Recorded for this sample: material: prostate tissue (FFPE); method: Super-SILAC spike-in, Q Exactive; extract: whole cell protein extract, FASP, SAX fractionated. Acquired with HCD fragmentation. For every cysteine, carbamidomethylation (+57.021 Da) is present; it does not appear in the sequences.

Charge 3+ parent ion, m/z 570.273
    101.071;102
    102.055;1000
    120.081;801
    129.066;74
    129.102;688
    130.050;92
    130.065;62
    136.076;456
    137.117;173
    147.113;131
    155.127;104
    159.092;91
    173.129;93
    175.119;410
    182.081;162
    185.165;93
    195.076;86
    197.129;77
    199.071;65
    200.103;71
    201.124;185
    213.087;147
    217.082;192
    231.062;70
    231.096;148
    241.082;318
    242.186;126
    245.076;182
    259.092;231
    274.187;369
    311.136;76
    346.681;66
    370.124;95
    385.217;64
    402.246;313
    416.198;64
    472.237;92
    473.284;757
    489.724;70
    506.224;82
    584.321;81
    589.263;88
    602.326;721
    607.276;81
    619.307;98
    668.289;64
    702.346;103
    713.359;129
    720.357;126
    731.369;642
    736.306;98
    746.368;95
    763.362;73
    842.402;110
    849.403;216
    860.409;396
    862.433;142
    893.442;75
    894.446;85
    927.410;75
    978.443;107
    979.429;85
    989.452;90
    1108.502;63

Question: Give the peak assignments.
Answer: 175.119 [y1+], 274.187 [y2+], 402.246 [y3+], 473.284 [y4+], 602.326 [y5+], 731.369 [y6+], 860.409 [y7+], 989.452 [y8+], 242.186 [b2+], 472.237 [b4+], 619.307 [b5+], 720.357 [b6+], 849.403 [b7+], 978.443 [b8+], 489.724 [b8++], 385.217 [y3-NH3+], 713.359 [y6-H2O+], 842.402 [y7-H2O+], 668.289 [y11-NH3++], 702.346 [b6-H2O+], 416.198 [b7-H2O++], 200.103 [int(AQ)], 213.087 [int(TE-H2O)], 231.062 [int(N[Deamidated]D)], 231.096 [int(TE)], 241.082 [int(EE-H2O)], 259.092 [int(EE)], 506.224 [int(KN[Deamidated]DF)], 101.071 [imm(Q)], 102.055 [imm(E)], 120.081 [imm(F)]

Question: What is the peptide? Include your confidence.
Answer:
#1 IKN[Deamidated]DFTEEEEAQVR, confident

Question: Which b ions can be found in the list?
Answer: b2, b4, b5, b6, b7 and b8.